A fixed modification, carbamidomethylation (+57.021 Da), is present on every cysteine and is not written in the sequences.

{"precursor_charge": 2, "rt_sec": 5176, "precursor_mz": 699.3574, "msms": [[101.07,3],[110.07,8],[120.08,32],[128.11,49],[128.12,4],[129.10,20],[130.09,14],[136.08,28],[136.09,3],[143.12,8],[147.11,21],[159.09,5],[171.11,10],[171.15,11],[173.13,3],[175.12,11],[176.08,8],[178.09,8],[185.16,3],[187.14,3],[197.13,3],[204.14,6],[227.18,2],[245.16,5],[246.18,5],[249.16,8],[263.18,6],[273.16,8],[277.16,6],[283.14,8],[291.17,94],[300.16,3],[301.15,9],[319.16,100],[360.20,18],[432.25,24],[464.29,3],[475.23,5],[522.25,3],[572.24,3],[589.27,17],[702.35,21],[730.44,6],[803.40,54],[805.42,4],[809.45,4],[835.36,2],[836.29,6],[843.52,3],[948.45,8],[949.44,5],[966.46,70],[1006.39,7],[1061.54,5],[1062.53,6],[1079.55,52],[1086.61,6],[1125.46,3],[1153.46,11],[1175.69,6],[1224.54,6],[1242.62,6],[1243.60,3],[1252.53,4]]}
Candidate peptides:
1. [Acetyl]-IYLYTLNDNAR - 75%
2. something else - 25%
Neutral mass: 1396.700 Da
Peaks accounted for:
m/z 128.11: a1
m/z 136.08: imm Y
m/z 175.12: y1
m/z 249.16: YL-CO internal
m/z 277.16: YL internal
m/z 291.17: a2
m/z 301.15: b2-H2O
m/z 319.16: b2
m/z 360.20: y3
m/z 432.25: b3
m/z 475.23: y4
m/z 572.24: y5-NH3
m/z 589.27: y5
m/z 702.35: y6
m/z 803.40: y7
m/z 809.45: b6
m/z 948.45: y8-H2O
m/z 949.44: y8-NH3
m/z 966.46: y8
m/z 1061.54: y9-H2O
m/z 1062.53: y9-NH3
m/z 1079.55: y9
m/z 1242.62: y10

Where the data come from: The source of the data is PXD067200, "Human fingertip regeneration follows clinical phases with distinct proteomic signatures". Source species: Homo sapiens. Recorded for this sample: material: wound fluid; clinical group: fingertip amputation wound; treatment: silicone finger cap. Proteolysis was carried out with trypsin. The peptides were measured on Q Exactive HF.